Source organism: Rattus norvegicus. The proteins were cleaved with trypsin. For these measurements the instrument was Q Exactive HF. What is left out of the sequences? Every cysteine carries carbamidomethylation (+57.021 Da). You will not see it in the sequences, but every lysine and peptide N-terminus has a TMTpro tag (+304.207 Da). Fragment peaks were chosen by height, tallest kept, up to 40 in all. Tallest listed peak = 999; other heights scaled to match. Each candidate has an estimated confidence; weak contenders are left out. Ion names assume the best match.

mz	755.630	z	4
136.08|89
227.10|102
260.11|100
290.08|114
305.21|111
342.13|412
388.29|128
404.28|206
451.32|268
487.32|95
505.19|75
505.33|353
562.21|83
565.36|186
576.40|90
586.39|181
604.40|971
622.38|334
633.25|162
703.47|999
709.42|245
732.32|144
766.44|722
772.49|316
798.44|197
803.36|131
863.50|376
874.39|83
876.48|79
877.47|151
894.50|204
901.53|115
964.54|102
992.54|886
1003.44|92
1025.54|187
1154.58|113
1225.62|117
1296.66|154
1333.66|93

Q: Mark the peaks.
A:
- Imm-Y, 136.08
- int. EP, 227.10
- int. VC, 260.11
- int. CE, 290.08
- intact tag, 305.21
- int. PED, 342.13
- b1, 404.28
- y1, 451.32
- b2-H2O, 487.32
- int. PEDY, 505.19
- b2, 505.33
- int. PEDYG, 562.21
- y2, 565.36
- a3, 576.40
- b3-H2O, 586.39
- b3, 604.40
- y3, 622.38
- int. PEDYGA, 633.25
- b4, 703.47
- y4, 709.42
- y5, 766.44
- b5, 863.50
- y6-H2O, 876.48
- y6-NH3, 877.47
- y6, 894.50
- a6, 964.54
- b6, 992.54
- y7, 1025.54
- y8, 1154.58
- y9, 1225.62
- y10, 1296.66
- b9, 1333.66

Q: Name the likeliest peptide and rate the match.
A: VTVVCEPEDYGAVAAEMQGSGNK
Estimated confidence: 99%

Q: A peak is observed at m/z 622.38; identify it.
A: m/z 622.38 is due to y3, that is, the last 3 residues (GNK), charge 1+.

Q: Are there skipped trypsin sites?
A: No, none.

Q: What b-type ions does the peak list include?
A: b1, b2, b3, b4, b5, b6 and b9.